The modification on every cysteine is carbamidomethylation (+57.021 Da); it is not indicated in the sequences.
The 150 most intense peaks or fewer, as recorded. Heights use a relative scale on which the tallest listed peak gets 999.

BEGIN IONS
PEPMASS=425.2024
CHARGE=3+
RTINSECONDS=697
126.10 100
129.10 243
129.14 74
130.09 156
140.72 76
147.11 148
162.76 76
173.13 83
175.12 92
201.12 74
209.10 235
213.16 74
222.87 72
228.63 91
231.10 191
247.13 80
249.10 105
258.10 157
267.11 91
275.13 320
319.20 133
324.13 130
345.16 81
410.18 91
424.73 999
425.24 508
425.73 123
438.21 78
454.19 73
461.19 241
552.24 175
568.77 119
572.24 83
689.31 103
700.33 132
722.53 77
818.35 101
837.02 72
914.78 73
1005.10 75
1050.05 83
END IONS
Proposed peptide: HHADLDEHATK
P(correct): 0.99
Next best: none
Calculated mass: 1272.5847 Da; Mass error: +0.5 ppm; Share of listed intensity explained: 44%; Bonds covered: 8 of 10; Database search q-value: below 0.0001; Protein: Uncharacterized protein LOC113494730 (LOC113494730, A0A7E5VL01); Species: Trichoplusia ni; Order not shown by the fragments: A3-D4, A9-T10
Peaks accounted for:
m/z 129.10: y1-H2O
m/z 130.09: y1-NH3
m/z 147.11: y1
m/z 209.10: int. HA
m/z 228.63: y4^2+
m/z 231.10: b4^2+
m/z 247.13: a2
m/z 249.10: int. EH-H2O
m/z 267.11: int. EH
m/z 275.13: b2
m/z 319.20: y3
m/z 324.13: int. HAD
m/z 345.16: b6^2+
m/z 461.19: b4
m/z 568.77: y10^2+
m/z 689.31: b6
m/z 700.33: y6
m/z 818.35: b7

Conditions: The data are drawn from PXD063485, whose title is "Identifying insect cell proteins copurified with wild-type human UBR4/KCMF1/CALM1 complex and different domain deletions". Sampled organism(s): Trichoplusia ni. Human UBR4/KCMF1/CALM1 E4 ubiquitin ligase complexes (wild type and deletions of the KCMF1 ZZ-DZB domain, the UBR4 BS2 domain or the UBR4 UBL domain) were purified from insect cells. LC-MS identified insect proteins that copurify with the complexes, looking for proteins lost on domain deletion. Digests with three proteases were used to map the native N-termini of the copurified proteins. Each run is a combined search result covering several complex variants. Experimental condition: strain: High Five cells; material: purified recombinant human UBR4/KCMF1/CALM1 complex with copurified insect proteins; extract: HisTrap affinity and size-exclusion purification. Digestion was done with trypsin. The fragmentation method was HCD, and the measurements were made on Orbitrap Exploris 480.